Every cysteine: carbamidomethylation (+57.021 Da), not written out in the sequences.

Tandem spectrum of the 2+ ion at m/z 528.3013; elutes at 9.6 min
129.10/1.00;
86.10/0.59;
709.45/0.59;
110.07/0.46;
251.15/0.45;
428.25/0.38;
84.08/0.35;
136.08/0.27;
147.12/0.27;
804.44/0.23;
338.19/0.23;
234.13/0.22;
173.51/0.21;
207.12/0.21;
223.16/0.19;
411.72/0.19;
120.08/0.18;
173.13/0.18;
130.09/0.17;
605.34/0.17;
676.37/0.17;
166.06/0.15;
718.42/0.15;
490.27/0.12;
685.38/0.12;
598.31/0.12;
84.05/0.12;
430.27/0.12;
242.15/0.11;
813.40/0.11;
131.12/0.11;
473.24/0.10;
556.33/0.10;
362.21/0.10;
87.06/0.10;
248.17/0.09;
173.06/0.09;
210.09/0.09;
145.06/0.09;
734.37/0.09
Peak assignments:
mz,ion
147.12,y1
605.34,y6
718.42,y7
428.25,y8 2+
130.09,y1-NH3
173.13,a2
84.08,K-NH3 immonium
86.10,L/I immonium
87.06,N immonium
110.07,H immonium
First choice: SIHITGVSNK, probability 0.90
Bond coverage: 4 of 9; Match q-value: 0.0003; Source protein: Multifunctional protein URA2 (URA2, P07259); Taxon: Saccharomyces cerevisiae; Observed mass: 1054.588 Da; Stretches of unproven order: S1-I2, T5-N9

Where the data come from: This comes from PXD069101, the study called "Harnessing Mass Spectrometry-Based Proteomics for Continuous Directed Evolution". Sample origin: Saccharomyces cerevisiae. Digest: trypsin. MS2 fragmentation method: HCD.